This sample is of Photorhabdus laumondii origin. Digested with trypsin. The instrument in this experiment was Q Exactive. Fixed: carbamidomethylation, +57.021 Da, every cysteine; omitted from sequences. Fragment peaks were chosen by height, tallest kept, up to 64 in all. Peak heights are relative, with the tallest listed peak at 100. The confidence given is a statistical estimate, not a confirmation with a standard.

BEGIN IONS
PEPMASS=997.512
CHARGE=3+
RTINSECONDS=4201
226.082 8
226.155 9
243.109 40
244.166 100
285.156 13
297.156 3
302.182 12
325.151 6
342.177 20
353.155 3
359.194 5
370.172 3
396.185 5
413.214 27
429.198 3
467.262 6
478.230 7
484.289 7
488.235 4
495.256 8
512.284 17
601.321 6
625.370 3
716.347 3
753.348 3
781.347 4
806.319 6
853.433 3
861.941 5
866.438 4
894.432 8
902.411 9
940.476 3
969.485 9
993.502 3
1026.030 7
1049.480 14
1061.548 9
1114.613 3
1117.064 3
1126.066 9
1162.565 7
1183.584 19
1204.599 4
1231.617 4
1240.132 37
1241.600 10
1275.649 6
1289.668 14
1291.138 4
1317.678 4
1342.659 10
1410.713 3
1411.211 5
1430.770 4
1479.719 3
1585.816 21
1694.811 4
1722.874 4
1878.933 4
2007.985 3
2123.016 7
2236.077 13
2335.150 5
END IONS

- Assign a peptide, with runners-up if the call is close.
  AVNQVLDEALSQHPNVLIFGEDIEDPK (99%)

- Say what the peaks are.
  y2 = 244.166 | y3 = 359.194 | y4 = 488.235 | y5 = 601.321 | y6 = 716.347 | y8 = 902.411 | y9 = 1049.480 | y10 = 1162.565 | y11 = 1275.649 | y14 = 1585.816 | y15 = 1722.874 | y15(2+) = 861.941 | y17(2+) = 969.485 | y18(2+) = 1026.030 | y19(2+) = 1061.548 | y20(2+) = 1126.066 | y21(2+) = 1183.584 | y22(2+) = 1240.132 | y23(2+) = 1289.668 | y25(2+) = 1410.713 | b3 = 285.156 | b4 = 413.214 | b5 = 512.284 | b6 = 625.370 | b9 = 940.476 | y2-18 = 226.155 | y15-17(2+) = 853.433 | y20-18(2+) = 1117.064 | y22-17(2+) = 1231.617 | b4-17 = 396.185 | b5-17 = 495.256 | a5 = 484.289 | internal NQ = 243.109 | internal VNQ = 342.177 | internal SQH = 353.155 | internal LDEA = 429.198 | y25(2+)+i = 1411.211

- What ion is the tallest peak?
  The ion at m/z 244.166 is y2, corresponding to the last 2 residues (PK), charge 1+.

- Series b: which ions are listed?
  b3, b4, b5, b6 and b9.

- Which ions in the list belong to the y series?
  y2, y3, y4, y5, y6, y8, y9, y10, y11, y14, y15, y17, y18, y19, y20, y21, y22, y23 and y25.

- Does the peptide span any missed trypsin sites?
  It has none.